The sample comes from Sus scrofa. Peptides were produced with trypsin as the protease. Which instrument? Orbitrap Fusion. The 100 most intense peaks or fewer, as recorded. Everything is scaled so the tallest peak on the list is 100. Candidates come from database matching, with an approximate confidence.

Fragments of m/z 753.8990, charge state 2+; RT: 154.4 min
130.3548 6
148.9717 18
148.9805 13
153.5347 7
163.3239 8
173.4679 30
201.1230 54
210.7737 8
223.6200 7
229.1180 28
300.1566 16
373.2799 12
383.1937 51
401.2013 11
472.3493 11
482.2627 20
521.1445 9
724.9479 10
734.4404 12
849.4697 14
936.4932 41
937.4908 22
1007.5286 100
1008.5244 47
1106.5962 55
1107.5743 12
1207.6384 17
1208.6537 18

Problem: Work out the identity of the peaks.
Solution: {"373.2799": "y3", "472.3493": "y4", "734.4404": "y6", "849.4697": "y7", "936.4932": "y8", "1007.5286": "y9", "1106.5962": "y10", "1207.6384": "y11", "229.1180": "b2", "300.1566": "b3", "401.2013": "b4", "383.1937": "b4-H2O", "482.2627": "b5-H2O", "201.1230": "a2", "937.4908": "y8+i", "1008.5244": "y9+i"}

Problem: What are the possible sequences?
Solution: DLATVASDMMVLLK, probability 99%

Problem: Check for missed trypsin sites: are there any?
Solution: None.

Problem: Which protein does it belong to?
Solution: Carboxypeptidase (A0A8D1DKS5), residues 186 to 199 (not unique: other genes encoding it, 11).

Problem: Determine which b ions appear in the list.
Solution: b2, b3 and b4.